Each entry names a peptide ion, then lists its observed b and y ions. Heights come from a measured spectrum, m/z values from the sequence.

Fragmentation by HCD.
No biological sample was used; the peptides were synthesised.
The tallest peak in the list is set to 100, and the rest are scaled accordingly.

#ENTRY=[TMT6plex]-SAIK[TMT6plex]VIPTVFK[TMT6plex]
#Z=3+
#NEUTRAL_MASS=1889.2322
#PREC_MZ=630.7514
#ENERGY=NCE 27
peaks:
376.276: 2 "y1"
410.760: 4 "y5++"
429.794: 2 "b4++"
479.328: 12 "b5++"
523.344: 4 "y2"
535.871: 100 "b6++"
584.397: 1 "b7++"
622.413: 2 "y3"
634.921: 2 "b8++"
684.455: 3 "b9++"
723.460: 1 "y4"
757.989: 1 "b10++"
820.513: 25 "y5"
933.597: 1 "y6"

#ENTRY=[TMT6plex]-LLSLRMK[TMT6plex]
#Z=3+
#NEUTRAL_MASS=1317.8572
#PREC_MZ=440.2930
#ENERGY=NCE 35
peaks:
254.162: 4 "y2++"
332.212: 4 "y3++"
343.254: 54 "b1"
376.276: 100 "y1"
388.754: 7 "y4++"
406.781: 26 "b5++"
432.270: 7 "y5++"
456.338: 54 "b2"
472.302: 6 "b6++"
488.812: 25 "y6++"
507.316: 99 "y2"
543.370: 93 "b3"
656.454: 18 "b4"

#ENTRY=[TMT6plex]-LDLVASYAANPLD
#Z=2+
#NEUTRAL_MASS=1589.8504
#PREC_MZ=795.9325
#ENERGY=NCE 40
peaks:
134.045: 3 "y1"
247.129: 31 "y2"
343.254: 17 "b1"
344.182: 55 "y3"
458.281: 91 "b2"
571.365: 99 "b3"
670.434: 100 "b4"
741.471: 70 "b5"
828.503: 83 "b6"
991.566: 22 "b7"
1062.603: 36 "b8"
1133.640: 11 "b9"
1247.683: 9 "b10"

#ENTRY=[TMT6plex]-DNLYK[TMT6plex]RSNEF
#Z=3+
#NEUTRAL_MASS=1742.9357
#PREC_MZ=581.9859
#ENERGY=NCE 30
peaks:
166.086: 17 "y1"
345.197: 70 "b1"
459.240: 19 "b2"
546.826: 40 "b5++"
572.324: 30 "b3"
586.817: 5 "y7++"
643.359: 10 "y8++"
668.393: 3 "b7++"
700.380: 100 "y9++"
735.387: 9 "b4"

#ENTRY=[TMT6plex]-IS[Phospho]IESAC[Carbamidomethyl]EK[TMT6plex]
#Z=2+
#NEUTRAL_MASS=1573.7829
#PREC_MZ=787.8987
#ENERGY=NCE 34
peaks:
343.254: 82 "b1"
376.276: 100 "y1"
505.318: 25 "y2"
510.253: 7 "b2"
665.349: 34 "y3"
736.386: 23 "y4"
752.379: 7 "b4"
823.418: 53 "y5"
952.461: 42 "y6"
1065.545: 31 "y7"

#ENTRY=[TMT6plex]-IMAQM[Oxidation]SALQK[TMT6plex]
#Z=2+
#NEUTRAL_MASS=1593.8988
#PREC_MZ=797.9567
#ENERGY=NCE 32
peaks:
343.254: 100 "b1"
376.276: 92 "y1"
474.295: 54 "b2"
504.334: 46 "y2"
617.418: 31 "y3"
673.390: 46 "b4"
688.456: 31 "y4"
775.488: 46 "y5"
820.426: 8 "b5"
922.523: 8 "y6"
978.495: 8 "b7"
1050.582: 15 "y7"
1091.579: 15 "b8"
1121.619: 15 "y8"
1219.638: 8 "b9"
1252.659: 23 "y9"

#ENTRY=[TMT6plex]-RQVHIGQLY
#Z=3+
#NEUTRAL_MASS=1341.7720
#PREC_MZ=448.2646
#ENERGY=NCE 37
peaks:
182.081: 24 "y1"
257.669: 3 "b2++"
295.165: 3 "y2"
307.203: 3 "b3++"
375.732: 100 "b4++"
386.271: 3 "b1"
432.274: 19 "b5++"
460.785: 68 "b6++"
514.330: 2 "b2"
524.814: 57 "b7++"
613.398: 8 "b3"
750.457: 19 "b4"
920.563: 7 "b6"

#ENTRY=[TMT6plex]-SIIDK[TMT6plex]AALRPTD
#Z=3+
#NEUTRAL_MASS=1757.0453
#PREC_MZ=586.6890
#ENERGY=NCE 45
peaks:
134.045: 5 "y1"
235.092: 35 "y2"
317.202: 100 "b1"
332.145: 69 "y3"
430.286: 85 "b2"
488.246: 15 "y4"
508.331: 58 "b5++"
543.370: 46 "b3"
543.850: 92 "b6++"
550.835: 58 "y8++"
579.368: 99 "b7++"
601.330: 12 "y5"
608.348: 9 "y9++"
635.910: 43 "b8++"
658.397: 94 "b4"
664.890: 14 "y10++"
672.367: 15 "y6"
721.432: 9 "y11++"
743.405: 23 "y7"
1100.662: 6 "y8"
1328.774: 4 "y10"

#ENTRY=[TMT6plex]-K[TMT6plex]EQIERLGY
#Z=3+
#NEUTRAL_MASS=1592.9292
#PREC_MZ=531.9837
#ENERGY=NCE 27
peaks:
182.081: 64 "y1"
239.103: 52 "y2"
294.218: 39 "b1++"
352.187: 9 "y3"
358.739: 100 "b2++"
422.768: 39 "b3++"
479.310: 62 "b4++"
508.288: 48 "y4"
543.832: 91 "b5++"
750.414: 16 "y6"
878.473: 33 "y7"
1007.516: 20 "y8"

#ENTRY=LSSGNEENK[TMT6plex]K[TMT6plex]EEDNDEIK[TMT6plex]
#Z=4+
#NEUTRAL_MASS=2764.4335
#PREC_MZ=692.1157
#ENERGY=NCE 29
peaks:
201.123: 24 "b2"
376.276: 68 "y1"
489.360: 48 "y2"
618.402: 22 "y3"
683.719: 7 "y11+++"
726.733: 20 "y12+++"
733.429: 7 "y4"
769.748: 13 "y13+++"
789.425: 8 "y9++"
807.762: 14 "y14+++"
826.769: 43 "y15+++"
847.472: 12 "y5"
855.780: 100 "y16+++"
884.790: 89 "y17+++"
959.992: 7 "b13++"
962.499: 7 "y6"
1074.526: 6 "b15++"
1139.048: 8 "b16++"